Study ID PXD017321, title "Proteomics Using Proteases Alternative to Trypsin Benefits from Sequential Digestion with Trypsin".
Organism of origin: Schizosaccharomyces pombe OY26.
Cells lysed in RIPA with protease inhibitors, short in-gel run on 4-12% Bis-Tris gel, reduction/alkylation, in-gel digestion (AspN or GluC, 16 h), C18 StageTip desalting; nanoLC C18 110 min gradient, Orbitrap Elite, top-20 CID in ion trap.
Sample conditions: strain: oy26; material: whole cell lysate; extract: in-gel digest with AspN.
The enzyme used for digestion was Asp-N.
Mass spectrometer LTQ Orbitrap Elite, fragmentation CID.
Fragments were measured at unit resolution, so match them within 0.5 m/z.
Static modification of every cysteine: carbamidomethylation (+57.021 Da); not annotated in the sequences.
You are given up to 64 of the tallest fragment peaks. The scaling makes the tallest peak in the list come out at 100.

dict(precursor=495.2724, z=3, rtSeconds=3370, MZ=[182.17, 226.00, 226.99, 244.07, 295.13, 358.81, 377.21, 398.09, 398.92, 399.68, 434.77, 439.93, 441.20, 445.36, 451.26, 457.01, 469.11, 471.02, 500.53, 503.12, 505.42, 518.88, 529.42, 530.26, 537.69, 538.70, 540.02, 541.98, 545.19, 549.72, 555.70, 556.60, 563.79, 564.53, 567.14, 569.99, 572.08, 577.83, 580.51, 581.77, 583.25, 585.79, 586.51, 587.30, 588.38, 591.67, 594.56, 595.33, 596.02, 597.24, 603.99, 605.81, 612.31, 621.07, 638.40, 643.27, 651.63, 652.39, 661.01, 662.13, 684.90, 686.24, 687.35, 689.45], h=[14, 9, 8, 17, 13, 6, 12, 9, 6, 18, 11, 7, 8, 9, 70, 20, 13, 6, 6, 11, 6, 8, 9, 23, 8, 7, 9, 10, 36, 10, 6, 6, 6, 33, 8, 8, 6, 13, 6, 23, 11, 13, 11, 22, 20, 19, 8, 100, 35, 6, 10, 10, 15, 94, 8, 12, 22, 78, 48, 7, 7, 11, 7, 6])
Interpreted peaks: 182.17 [y1], 295.13 [y2], 399.68 [y6²⁺], 500.53 [y8²⁺], 564.53 [y9²⁺], 621.07 [y10²⁺], 684.90 [y11²⁺], 244.07 [b2], 686.24 [b6], 595.33 [b10²⁺], 226.00 [b2-H2O], 457.01 [y7²⁺ or y11³⁺]
Peptide call: DQLKSNPIRHLY - 0.99
Modifications: none; Precursor mass error: +0.7 ppm; Intensity explained: 31%; Bonds covered: 7 of 11; Source protein: Probable arginine--tRNA ligase, cytoplasmic (mrs1, O74781); Measured neutral mass: 1482.795 Da